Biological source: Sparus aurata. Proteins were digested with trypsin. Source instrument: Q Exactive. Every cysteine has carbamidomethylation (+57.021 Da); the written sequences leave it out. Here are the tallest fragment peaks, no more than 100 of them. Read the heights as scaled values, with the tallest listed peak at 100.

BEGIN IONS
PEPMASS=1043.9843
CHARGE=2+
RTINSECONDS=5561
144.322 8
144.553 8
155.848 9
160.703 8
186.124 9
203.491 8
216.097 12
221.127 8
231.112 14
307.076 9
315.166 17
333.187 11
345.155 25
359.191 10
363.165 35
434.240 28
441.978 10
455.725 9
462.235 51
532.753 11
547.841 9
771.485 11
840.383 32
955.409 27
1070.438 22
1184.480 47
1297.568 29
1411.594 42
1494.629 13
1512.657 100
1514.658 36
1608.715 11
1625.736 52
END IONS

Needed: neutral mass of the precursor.
Evaluating 2 × (m/z − 1.00728) gives 2085.954 Da.

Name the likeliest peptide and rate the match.
FTNVITNLNDDYNTETGR
Confidence in the match: very high, 99%

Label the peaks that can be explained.
1512.657 is y13 | 1625.736 is b14 | 462.235 is b4 | 1184.480 is y10 | 1411.594 is y12 | 363.165 is b3 | 840.383 is y7 | 1297.568 is y11 | 434.240 is a4 | 955.409 is y8 | 345.155 is b3-H2O | 1070.438 is y9 | 315.166 is internal TNV | 231.112 is b2-H2O | 1494.629 is y13-H2O | 216.097 is internal TN | 333.187 is y3 | 1608.715 is b14-NH3 | 221.127 is a2